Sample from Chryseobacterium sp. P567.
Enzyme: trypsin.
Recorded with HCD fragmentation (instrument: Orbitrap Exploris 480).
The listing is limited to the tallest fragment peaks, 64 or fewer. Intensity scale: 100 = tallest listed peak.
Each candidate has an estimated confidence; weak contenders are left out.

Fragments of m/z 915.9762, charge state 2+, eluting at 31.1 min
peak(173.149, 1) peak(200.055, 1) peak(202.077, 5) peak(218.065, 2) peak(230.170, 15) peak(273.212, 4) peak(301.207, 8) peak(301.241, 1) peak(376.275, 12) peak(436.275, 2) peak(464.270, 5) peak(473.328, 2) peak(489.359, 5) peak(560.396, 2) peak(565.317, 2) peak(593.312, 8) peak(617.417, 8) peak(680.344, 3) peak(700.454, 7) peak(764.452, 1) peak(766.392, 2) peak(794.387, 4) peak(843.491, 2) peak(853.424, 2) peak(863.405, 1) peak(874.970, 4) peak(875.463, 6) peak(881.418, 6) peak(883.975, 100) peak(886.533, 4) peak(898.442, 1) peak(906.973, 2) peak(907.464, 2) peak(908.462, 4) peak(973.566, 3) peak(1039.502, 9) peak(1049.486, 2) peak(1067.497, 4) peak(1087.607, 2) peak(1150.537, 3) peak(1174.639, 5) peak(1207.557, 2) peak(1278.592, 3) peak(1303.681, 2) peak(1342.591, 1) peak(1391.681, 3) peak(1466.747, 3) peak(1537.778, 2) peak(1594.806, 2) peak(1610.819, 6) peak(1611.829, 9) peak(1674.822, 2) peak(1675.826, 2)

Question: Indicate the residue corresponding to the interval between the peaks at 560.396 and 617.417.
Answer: The observed gap, 57.021, agrees with the residue mass of glycine (G), 57.021.

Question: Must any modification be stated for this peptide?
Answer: Yes: a TMT 6/10/11-plex tag on the N-terminus, oxidation on M8 and a TMT 6/10/11-plex tag on K12.

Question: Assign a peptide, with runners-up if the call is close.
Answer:
#1 [TMT6plex]-AYESNSWM[Oxidation]GALK[TMT6plex] - 99%

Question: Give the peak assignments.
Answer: y1 = 376.275 | y2 = 489.359 | y3 = 560.396 | y4 = 617.417 | y5 = 764.452 | b1 = 301.207 | b2 = 464.270 | b3 = 593.312 | b4 = 680.344 | b5 = 794.387 | b6 = 881.418 | b7 = 1067.497 | b10 = 1342.591 | y5-CH4SO = 700.454 | y6-CH4SO = 886.533 | y7-CH4SO = 973.566 | y8-CH4SO = 1087.607 | y9-CH4SO = 1174.639 | y10-CH4SO = 1303.681 | y11-CH4SO = 1466.747 | b6-H2O = 863.405 | b7-H2O = 1049.486 | b8-CH4SO = 1150.537 | b9-CH4SO = 1207.557 | b10-CH4SO = 1278.592 | b11-CH4SO = 1391.681 | a1 = 273.212 | a2 = 436.275 | a3 = 565.317 | a5 = 766.392 | a6 = 853.424 | a7 = 1039.502 | precursor-CH4SO²⁺ = 883.975 | precursor-H2O²⁺ = 906.973 | precursor-NH3²⁺ = 907.464 | whole tag = 230.170

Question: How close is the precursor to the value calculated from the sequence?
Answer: We calculate m/z 915.9767, so the error is -0.5 ppm.

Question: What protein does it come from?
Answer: T9SS type A sorting domain-containing protein (EU348_21700, A0A411DTB4, Chryseobacterium indologenes), residues 318 to 329.

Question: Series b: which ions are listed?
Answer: b1, b2, b3, b4, b5, b6, b7 and b10.